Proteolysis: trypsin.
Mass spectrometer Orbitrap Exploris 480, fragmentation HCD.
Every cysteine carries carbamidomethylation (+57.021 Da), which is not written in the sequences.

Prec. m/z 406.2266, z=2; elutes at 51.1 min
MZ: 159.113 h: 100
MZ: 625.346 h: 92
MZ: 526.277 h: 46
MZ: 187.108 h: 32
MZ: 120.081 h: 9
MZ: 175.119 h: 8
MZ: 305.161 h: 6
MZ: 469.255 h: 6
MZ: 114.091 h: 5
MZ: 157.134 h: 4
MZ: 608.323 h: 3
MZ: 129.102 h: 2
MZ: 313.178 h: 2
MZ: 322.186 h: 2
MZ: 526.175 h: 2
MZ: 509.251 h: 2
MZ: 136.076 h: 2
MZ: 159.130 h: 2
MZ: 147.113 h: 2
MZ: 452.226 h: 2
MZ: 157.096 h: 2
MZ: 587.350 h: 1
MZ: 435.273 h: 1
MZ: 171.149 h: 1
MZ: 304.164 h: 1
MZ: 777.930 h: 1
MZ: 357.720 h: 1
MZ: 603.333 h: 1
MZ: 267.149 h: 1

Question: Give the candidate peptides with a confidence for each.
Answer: SVVGFFR (99%)

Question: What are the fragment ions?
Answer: {"a2": 159.113, "y5": 625.346, "y4": 526.277, "b2": 187.108, "imm. F": 120.081, "y1": 175.119, "y2-NH3": 305.161, "y3": 469.255, "y5-NH3": 608.323, "int. VG-CO": 129.102, "y5^2+": 313.178, "y2": 322.186, "y4-NH3": 509.251, "y3-NH3": 452.226, "int. VG": 157.096, "int. VGF": 304.164}

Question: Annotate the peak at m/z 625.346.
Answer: m/z 625.346 represents y5, namely the last 5 residues (VGFFR), charge 1+.

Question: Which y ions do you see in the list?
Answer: y1, y2, y3, y4 and y5.